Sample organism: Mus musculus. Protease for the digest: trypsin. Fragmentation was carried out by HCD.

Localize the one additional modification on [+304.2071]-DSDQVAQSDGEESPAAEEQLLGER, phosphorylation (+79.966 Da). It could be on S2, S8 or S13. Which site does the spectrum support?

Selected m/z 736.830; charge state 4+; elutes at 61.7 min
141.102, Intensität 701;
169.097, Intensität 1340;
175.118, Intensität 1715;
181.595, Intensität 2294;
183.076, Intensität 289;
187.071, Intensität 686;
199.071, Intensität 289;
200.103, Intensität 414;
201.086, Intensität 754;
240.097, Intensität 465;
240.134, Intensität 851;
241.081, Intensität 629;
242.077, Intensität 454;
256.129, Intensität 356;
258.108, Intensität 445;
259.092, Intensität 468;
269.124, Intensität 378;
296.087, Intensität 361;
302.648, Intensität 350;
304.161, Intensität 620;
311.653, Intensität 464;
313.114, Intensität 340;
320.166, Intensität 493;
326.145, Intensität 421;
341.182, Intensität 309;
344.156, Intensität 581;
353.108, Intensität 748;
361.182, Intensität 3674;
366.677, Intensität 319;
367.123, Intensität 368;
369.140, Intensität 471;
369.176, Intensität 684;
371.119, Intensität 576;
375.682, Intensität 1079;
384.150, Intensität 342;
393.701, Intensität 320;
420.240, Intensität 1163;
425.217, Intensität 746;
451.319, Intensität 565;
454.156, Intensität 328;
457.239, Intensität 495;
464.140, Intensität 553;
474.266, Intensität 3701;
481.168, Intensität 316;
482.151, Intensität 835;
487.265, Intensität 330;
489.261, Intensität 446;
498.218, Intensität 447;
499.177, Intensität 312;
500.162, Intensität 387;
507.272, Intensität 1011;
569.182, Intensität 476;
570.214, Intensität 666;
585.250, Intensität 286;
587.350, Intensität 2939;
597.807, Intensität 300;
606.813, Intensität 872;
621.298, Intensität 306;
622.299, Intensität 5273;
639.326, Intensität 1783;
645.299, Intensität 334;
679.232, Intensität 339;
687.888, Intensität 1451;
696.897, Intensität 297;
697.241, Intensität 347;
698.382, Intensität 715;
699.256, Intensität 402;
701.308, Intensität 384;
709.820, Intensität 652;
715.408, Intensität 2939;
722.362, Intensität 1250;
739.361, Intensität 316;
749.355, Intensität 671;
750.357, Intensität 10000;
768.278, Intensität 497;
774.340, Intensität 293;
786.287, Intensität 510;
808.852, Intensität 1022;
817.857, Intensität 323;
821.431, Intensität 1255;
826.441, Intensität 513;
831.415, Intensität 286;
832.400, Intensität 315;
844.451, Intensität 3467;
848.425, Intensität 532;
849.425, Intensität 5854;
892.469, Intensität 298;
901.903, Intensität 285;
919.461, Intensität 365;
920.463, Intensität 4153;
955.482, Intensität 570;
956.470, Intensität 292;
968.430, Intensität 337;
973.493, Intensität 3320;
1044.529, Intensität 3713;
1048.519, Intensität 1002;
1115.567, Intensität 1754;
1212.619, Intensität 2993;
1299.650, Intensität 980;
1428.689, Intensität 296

Fits S8, not S13: y12 at 1299.650 and y13 at 1428.689. The observation of b3 at 622.299, b4 at 750.357 and b5 at 849.425 is consistent with S8 and inconsistent with S2. Localized to S8: [+304.2071]-DSDQVAQS[+79.9663]DGEESPAAEEQLLGER.

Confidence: 99%
Peak annotations:
m/z 175.118: y1
m/z 304.161: y2
m/z 361.182: y3
m/z 474.266: y4
m/z 587.350: y5
m/z 715.408: y6
m/z 844.451: y7
m/z 973.493: y8
m/z 1044.529: y9
m/z 1115.567: y10
m/z 1212.619: y11
m/z 606.813: y11^2
m/z 1299.650: y12
m/z 1428.689: y13
m/z 420.240: b1
m/z 507.272: b2
m/z 622.299: b3
m/z 750.357: b4
m/z 849.425: b5
m/z 920.463: b6
m/z 1048.519: b7
m/z 344.156: y3-17
m/z 457.239: y4-17
m/z 698.382: y6-17
m/z 826.441: y7-18
m/z 955.482: y8-18
m/z 956.470: y8-17
m/z 597.807: y11-18^2
m/z 489.261: b2-18
m/z 831.415: b5-18
m/z 832.400: b5-17
m/z 722.362: a4
m/z 821.431: a5
m/z 892.469: a6
m/z 141.102: internal PA-28
m/z 169.097: internal PA
m/z 183.076: internal AE-18
m/z 187.071: internal GE
m/z 200.103: internal AQ
m/z 201.086: internal AE
m/z 240.097: internal EQ-18
m/z 240.134: internal PAA
m/z 241.081: internal EE-18
m/z 256.129: internal SPA
m/z 258.108: internal EQ
m/z 259.092: internal EE
m/z 369.176: internal PAAE
m/z 498.218: internal PAAEE